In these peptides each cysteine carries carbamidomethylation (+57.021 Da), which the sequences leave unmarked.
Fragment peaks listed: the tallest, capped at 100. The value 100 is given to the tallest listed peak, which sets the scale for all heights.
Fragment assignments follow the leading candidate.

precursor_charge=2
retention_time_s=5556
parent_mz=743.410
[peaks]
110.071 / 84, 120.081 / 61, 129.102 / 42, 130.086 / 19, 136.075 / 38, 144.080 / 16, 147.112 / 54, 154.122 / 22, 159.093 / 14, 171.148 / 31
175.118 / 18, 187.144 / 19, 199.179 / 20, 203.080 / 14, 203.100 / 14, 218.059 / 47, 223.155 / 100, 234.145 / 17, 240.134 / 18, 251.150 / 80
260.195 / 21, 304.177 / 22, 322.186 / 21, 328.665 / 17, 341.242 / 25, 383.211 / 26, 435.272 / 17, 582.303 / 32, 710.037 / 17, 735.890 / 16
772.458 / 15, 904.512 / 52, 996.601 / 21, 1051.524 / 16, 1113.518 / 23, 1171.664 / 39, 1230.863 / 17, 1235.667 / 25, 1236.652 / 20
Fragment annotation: 147.112 [y1 +K] | 260.195 [y2 +L] | 904.512 [y8] | 1235.667 [y11 +ALM[Oxidation]] | 251.150 [b2 +HL] | 322.186 [b3 +A] | 435.272 [b4 +L] | 582.303 [b5 +M[Oxidation]] | 129.102 [y1-H2O] | 130.086 [y1-NH3] | 1171.664 [y11-CH4SO] | 304.177 [b3-H2O] | 223.155 [a2] | 110.071 [immonium H] | 136.075 [immonium Y]
Match: HLALM[Oxidation]PYVGDLLK, very strong, 99%
Monoisotopic mass: 1484.8061 Da | Intensity explained: 55% | Backbone bonds with an ion: 6 of 12 | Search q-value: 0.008 | Observed mass: 1484.805 Da | Order not fixed by the main ion series: H1-L2, P6-L11

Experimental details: Protein cleavage by trypsin. Acquisition details: instrument Q Exactive, fragmentation HCD.